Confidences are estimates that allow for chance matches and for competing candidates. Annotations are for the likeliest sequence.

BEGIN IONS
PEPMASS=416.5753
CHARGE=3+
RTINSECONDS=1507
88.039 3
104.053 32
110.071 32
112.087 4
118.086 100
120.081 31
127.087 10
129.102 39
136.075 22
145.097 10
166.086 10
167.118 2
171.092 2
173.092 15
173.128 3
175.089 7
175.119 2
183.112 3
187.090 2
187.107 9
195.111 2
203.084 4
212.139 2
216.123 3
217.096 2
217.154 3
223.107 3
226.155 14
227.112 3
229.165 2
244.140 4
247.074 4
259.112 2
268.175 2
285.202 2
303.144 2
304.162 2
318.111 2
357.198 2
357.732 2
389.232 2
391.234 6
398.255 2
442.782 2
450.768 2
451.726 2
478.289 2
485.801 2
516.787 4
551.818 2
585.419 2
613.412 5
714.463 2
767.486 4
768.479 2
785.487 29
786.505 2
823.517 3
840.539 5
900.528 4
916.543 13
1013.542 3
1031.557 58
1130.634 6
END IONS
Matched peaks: 88.04: immonium D | 104.05: immonium M | 112.09: immonium R-17 | 118.09: y(1) | 145.10: TA-28 internal | 173.09: TA internal | 175.09: AM-28 internal | 203.08: AM internal | 217.15: y(2) | 247.07: MD internal | 268.18: b(2)-17 | 285.20: b(2) | 318.11: AMD internal | 357.73: b(6)^2 | 585.42: a(5) | 613.41: b(5) | 714.46: b(6) | 767.49: b(7)-18 | 768.48: b(7)-17 | 785.49: b(7) | 916.54: b(8) | 1013.54: b(9)-18 | 1031.56: b(9) | 1130.63: b(10)
Candidate: KRKTVTAMDVV - 99%
Mods: none
Molecular formula: C53H98N16O16S
Calculated mass: 1246.7067 Da
Precursor error: -2.1 ppm
Explained intensity: 56%
Bonds covered: 7 of 10
Protein: Histone H4 (H4C1, P62805)
Protein positions: 78-88
Observed mass: 1246.704 Da

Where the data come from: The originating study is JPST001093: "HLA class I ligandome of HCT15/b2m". In terms of species, the sample is from Homo sapiens. No enzymatic digestion preceded the measurement of these peptides. Recorded on Q Exactive.